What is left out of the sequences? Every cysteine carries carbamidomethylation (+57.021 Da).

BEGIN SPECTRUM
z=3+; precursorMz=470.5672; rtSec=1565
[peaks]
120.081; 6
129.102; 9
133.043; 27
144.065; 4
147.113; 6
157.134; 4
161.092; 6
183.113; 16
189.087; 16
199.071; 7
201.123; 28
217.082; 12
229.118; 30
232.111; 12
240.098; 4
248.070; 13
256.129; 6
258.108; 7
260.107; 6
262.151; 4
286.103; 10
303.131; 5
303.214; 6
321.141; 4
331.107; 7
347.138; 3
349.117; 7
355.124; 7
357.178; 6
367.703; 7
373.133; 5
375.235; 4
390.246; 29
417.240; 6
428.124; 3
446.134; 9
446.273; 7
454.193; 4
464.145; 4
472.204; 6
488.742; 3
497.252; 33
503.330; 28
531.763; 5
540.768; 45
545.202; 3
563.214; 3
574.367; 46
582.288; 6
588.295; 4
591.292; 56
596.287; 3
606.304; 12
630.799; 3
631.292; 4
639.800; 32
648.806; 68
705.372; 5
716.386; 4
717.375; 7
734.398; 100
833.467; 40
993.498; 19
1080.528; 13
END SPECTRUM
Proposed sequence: IDTSCVCALSRK, probability 99%
Modified residues: only the fixed ones
Monoisotopic mass: 1408.6803 Da
Explained intensity: 83%
Bond coverage: 11 of 11
Neutral mass: 1408.680 Da
Stretches of unproven order: none
Annotation:
y1-H2O	129.10
immonium C(cam)	133.04
y1	147.11
int(TS-CO)	161.09
int(TS)	189.09
int(DT-H2O)	199.07
a2	201.12
int(DT)	217.08
b2	229.12
int(CV-CO)	232.11
int(SC)	248.07
int(CV)	260.11
y2	303.21
int(TSC-H2O)	331.11
int(SCV)	347.14
int(TSC)	349.12
y6²⁺	367.70
y3	390.25
y7²⁺	417.24
int(DTSC)	464.15
y8-NH3²⁺	488.74
y8²⁺	497.25
y4	503.33
y9-H2O²⁺	531.76
y9²⁺	540.77
y5	574.37
y10-H2O²⁺	582.29
y10²⁺	591.29
y11-H2O²⁺	639.80
y11²⁺	648.81
y6-H2O	716.39
y6-NH3	717.38
y6	734.40
y7	833.47
y8	993.50
y9	1080.53

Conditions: Fragmented using HCD. Sample: chemically synthesised peptides.